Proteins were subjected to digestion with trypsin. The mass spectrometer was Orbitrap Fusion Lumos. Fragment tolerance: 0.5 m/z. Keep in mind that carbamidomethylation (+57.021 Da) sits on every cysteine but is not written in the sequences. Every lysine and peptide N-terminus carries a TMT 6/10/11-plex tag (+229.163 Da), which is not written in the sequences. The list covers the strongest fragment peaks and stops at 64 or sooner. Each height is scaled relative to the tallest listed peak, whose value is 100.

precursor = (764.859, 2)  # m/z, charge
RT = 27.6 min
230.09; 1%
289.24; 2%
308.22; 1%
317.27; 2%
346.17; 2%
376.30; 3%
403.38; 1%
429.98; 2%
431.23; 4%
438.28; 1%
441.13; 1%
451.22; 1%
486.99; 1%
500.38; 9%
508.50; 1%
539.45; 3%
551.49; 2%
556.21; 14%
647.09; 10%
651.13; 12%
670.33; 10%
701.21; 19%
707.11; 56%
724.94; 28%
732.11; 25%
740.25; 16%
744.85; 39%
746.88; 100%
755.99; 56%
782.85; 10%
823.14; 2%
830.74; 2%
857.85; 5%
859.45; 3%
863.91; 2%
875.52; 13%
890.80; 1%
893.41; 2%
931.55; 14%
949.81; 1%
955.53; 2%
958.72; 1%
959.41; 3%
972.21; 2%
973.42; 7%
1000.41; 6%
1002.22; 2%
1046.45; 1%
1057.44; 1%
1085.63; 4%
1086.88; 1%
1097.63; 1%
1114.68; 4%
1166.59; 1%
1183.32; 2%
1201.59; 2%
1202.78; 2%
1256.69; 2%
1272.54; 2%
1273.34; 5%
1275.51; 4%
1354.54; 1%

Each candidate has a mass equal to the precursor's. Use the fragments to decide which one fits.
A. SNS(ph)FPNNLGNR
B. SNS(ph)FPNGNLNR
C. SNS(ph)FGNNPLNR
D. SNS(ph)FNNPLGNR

Which one? D, SNS(ph)FNNPLGNR.

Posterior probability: 0.99
Annotation:
m/z 755.99: precursor-H2O^2
m/z 931.55: y8
m/z 556.21: y5
m/z 875.52: b6-H3PO4
m/z 647.09: b4-H3PO4
m/z 670.33: y6
m/z 500.38: b3-H3PO4
m/z 973.42: b6
m/z 1000.41: y9-H3PO4
m/z 1085.63: b8-H3PO4
m/z 1114.68: y10-H3PO4
m/z 431.23: b2
m/z 539.45: y5-NH3
m/z 859.45: b5
m/z 317.27: b1
m/z 1183.32: b8
m/z 1256.69: b10-H3PO4